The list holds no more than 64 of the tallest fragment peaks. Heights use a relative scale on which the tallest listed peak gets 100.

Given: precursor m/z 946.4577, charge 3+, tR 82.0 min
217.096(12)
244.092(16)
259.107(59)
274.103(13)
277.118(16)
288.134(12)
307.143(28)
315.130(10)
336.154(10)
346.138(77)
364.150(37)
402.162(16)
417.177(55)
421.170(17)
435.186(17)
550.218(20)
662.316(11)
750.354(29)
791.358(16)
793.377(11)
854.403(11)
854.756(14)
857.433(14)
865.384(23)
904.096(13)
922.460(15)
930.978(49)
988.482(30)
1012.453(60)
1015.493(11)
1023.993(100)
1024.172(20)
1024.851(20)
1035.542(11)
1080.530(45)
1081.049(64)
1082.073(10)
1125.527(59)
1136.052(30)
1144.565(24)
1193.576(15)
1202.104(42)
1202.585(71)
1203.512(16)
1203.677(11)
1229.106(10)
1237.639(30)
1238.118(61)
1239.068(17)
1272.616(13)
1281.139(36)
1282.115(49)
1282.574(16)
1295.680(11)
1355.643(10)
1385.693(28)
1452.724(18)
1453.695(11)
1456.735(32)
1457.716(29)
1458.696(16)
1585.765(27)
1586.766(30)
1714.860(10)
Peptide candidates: {"(ac)-SFSADQIADFKEAFLLFDRTGEC(cam)K": "very high, 99%"}
Chemical formula: C127H189N31O41S | Bond coverage: 17 of 23 | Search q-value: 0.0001 | Stretches of unproven order: S1-F2, F14-L15, R19-E22, C23-K24
Fragment assignments:
- y(17) 2+, 1023.993
- b(3)-H2O, 346.138
- y(8), 1012.453
- b(2)-H2O, 259.107
- y(9), 1125.527
- b(4)-H2O, 417.177
- y(15) 2+, 930.978
- y(18) 2+, 1080.530
- y(20) 2+, 1202.104
- b(3), 364.150
- y(22) 2+, 1281.139
- y(12), 1456.735
- y(16) 2+, 988.482
- y(19)-NH3 2+, 1136.052
- y(13) 13C, 1586.766
- y(6), 750.354
- y(11), 1385.693
- y(2), 307.143
- y(13), 1585.765
- y(19) 2+, 1144.565
- y(7), 865.384
- b(5), 550.218
- int. FSAD, 421.170
- b(4), 435.186
- b(7), 791.358
- b(2), 277.118
- int. SADQ, 402.162
- int. DQ, 244.092
- y(15)-NH3 2+, 922.460
- y(20)-NH3 2+, 1193.576
- y(14) 2+, 857.433
- y(22)-NH3 2+, 1272.616
- int. SAD, 274.103
- y(17)-NH3 2+, 1015.493
- y(13) 2+, 793.377
- a(3), 336.154
- y(21)-NH3 2+, 1229.106
- int. ADQ, 315.130

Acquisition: Species sampled: Mus musculus. Sample conditions: material: tibialis anterior muscle (pooled); extract: diGly (K-ε-GG) ubiquitin remnant peptide enrichment. Digestion: trypsin. MS/MS on Orbitrap Fusion Lumos, fragmentation by HCD.